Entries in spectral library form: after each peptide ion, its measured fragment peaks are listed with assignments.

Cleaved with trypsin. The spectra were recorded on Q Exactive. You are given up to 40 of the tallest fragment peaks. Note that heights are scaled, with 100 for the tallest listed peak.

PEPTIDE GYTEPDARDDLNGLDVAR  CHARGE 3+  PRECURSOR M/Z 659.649
> 120.081/46.2
> 129.102/32.2
> 136.076/100.0 immonium Y
> 143.118/34.2 internal GL-CO
> 169.133/9.5
> 171.113/35.3 internal GL
> 173.129/12.5
> 175.119/23.4 y1+
> 183.113/13.6
> 185.092/10.9 internal PD-CO
> 193.097/67.5 a2+
> 199.107/10.3
> 201.123/13.0
> 203.103/12.2
> 213.087/13.0 internal PD
> 217.082/14.3
> 221.092/21.0 b2+
> 237.122/12.3 internal YT-CO
> 265.118/12.8 internal YT
> 300.155/10.7
> 304.129/23.8 b3-H2O+
> 330.181/34.8
> 345.224/40.0 y3+
> 374.239/10.5
> 443.237/15.3
> 451.252/14.8
> 460.252/11.6 y4+
> 544.345/9.6
> 630.358/10.6 y6+
> 657.841/62.9 y12++
> 733.411/12.1
> 744.403/9.9 y7+
> 763.881/36.3 y14++
> 857.485/12.4 y8+
> 878.924/11.3 y16++
> 885.467/37.0
> 901.500/43.7
> 908.407/13.0
> 970.456/9.6
> 972.532/11.5
Confidence: high

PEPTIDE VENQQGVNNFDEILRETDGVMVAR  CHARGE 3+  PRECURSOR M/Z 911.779
> 120.081/18.2 immonium F
> 127.039/14.7
> 129.102/28.2
> 132.077/17.1
> 136.076/8.6
> 175.119/25.2 y1+
> 187.058/10.2
> 201.123/35.5 a2+
> 205.071/8.9
> 226.083/26.7 internal EN-H2O
> 226.119/15.5
> 229.117/44.4 b2+
> 243.109/31.2 internal NQ
> 243.142/11.1
> 244.091/8.3 internal EN
> 261.157/9.9
> 337.114/15.0
> 343.161/15.3 b3+
> 354.139/13.1
> 356.232/11.8
> 360.190/11.7
> 371.165/8.2 internal NQQ
> 389.217/17.6
> 471.220/10.5 b4+
> 589.331/12.3
> 632.355/100.0 y6+
> 680.373/12.4 y12++
> 744.896/42.4 y13++
> 802.407/9.0 y14++
> 875.944/11.6 y15++
> 894.546/10.2
> 932.966/12.1 y16++
> 981.476/10.8 y17-NH3++
> 989.988/41.6 y17++
> 1039.521/12.7 y18++
> 1059.517/8.3 y19-NH3++
> 1068.031/59.2 y19++
> 1123.551/21.7 y20-NH3++
> 1132.067/14.5 y20++
> 1503.714/10.1
Confidence: high

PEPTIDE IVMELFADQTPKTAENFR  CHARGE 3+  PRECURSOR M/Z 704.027
> 120.081/50.7 immonium F
> 129.102/53.7
> 136.076/26.7
> 143.118/10.6
> 175.119/15.7 y1+
> 183.149/13.9
> 185.165/100.0 a2+
> 187.144/9.8
> 197.128/10.6
> 201.123/14.6
> 213.087/10.2
> 213.160/58.4 b2+
> 215.139/17.5 internal EL-CO
> 226.155/13.1 internal PK
> 233.096/22.0 internal ME-CO
> 233.166/11.6 internal LF-CO
> 243.134/16.2 internal EL
> 244.093/11.6 internal DQ
> 247.111/9.7
> 261.091/61.5 internal ME
> 261.159/11.9 internal LF
> 334.139/10.6 internal FAD
> 360.157/10.4 internal VME
> 374.175/28.7 internal MEL
> 436.230/15.0 y3+
> 481.756/9.8 y8++
> 587.798/10.1 y10-NH3++
> 636.309/15.5 y5+
> 687.433/28.3
> 689.343/12.2 y12++
> 694.938/10.0
> 695.442/10.1
> 695.939/24.7
> 737.354/22.9 y6+
> 762.874/15.0 y13++
> 962.505/91.9 y8+
> 1063.552/19.3 y9+
> 1191.614/12.1 y10+
> 1306.641/11.5 y11+
> 1377.681/13.0 y12+
Confidence: high

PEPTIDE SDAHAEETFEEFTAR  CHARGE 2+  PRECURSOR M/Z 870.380
> 120.081/20.3 immonium F
> 129.102/89.5
> 130.065/27.4
> 136.076/100.0
> 148.060/18.9
> 157.061/12.1
> 159.091/40.9
> 174.087/17.0
> 175.119/26.6 y1+
> 181.109/20.9
> 185.056/14.2 b2-H2O+
> 195.088/13.1
> 202.082/36.0
> 207.112/24.6
> 209.104/46.0
> 217.082/17.8
> 227.101/16.4
> 230.150/21.1
> 235.107/13.1
> 244.091/12.5
> 311.124/56.8
> 313.115/13.2
> 331.125/17.7
> 355.162/19.2
> 375.224/12.9
> 383.167/46.1 a4+
> 411.161/47.9 b4+
> 454.203/17.6 a5+
> 460.203/22.7
> 476.270/12.2
> 482.200/27.5 b5+
> 494.273/15.7 y4+
> 611.241/14.9 b6+
> 623.319/19.2 y5+
> 752.353/12.1 y6+
> 899.423/17.7 y7+
> 1000.472/28.6 y8+
> 1129.517/26.4 y9+
> 1258.556/50.1 y10+
> 1329.597/66.7 y11+
Confidence: high

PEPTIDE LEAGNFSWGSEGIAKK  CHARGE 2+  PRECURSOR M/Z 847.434
> 120.081/34.3 immonium F
> 129.102/100.0 y1-H2O+
> 130.050/12.0
> 136.076/21.9
> 147.077/9.7
> 147.113/15.0 y1+
> 159.092/15.1 immonium W
> 169.097/11.5
> 171.113/9.9 internal GI
> 172.072/9.3 internal GN
> 173.128/9.2
> 175.119/15.6
> 183.149/9.2
> 187.108/9.4
> 197.128/10.9
> 199.107/10.6
> 200.139/24.4 internal AK
> 201.087/11.8 internal EA
> 201.123/12.1
> 212.102/11.2
> 213.086/11.7
> 215.139/53.5 a2+
> 216.587/13.9
> 227.102/15.0
> 229.116/10.1
> 240.134/11.9
> 243.108/18.4 internal AGN
> 243.135/42.6 b2+
> 252.109/29.1
> 275.207/12.7 y2+
> 296.126/14.6
> 344.145/11.9
> 346.245/19.5 y3+
> 440.212/9.9
> 468.205/9.4 b5-NH3+
> 516.350/15.3 y5+
> 732.430/9.5 y7+
> 789.448/34.3 y8+
> 975.530/22.0 y9+
> 1062.559/29.1 y10+
Confidence: high